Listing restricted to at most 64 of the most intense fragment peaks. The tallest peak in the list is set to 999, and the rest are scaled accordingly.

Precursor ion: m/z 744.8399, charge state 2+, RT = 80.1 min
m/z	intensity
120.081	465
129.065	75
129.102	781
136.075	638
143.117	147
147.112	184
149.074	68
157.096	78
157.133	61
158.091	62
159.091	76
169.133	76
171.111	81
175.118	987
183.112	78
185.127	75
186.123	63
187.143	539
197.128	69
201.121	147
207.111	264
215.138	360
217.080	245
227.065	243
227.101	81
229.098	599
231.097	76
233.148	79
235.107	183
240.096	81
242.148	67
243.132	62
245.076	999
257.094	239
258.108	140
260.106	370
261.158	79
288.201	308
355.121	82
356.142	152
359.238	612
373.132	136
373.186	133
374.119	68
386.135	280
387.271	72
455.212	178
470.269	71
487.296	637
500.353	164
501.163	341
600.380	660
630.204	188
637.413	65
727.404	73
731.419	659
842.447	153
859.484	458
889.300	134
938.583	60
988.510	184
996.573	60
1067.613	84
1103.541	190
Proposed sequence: C[+39.9949]LEDEQMLQAIR (moderate)
Observed mass: 1487.665 Da
Assignments:
245.076 → ED internal
175.118 → y1
600.380 → y5
731.419 → y6
487.296 → y4
359.238 → y3
229.098 → a2
859.484 → y7
260.106 → QM internal
215.138 → LE-CO internal
501.163 → b4
288.201 → y2
386.135 → b3
217.080 → ED-CO internal
227.065 → ED-H2O internal
257.094 → b2
1103.541 → y9
630.204 → b5
988.510 → y8
842.447 → y7-NH3
258.108 → EQ internal
373.132 → DEQ internal
889.300 → b7
373.186 → QML internal
355.121 → DEQ-H2O internal
240.096 → EQ-H2O internal
185.127 → AI internal
470.269 → y4-NH3
374.119 → EDE internal
242.148 → LQ internal
158.091 → y1-NH3
243.132 → LE internal
157.133 → AI-CO internal

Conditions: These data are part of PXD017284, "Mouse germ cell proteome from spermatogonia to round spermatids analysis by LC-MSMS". Organism(s): Mus musculus. Experimental condition: material: male germ cells; fraction: fraction 1. The protease here was trypsin. The measurements used Q Exactive HF as the mass spectrometer and HCD for fragmentation.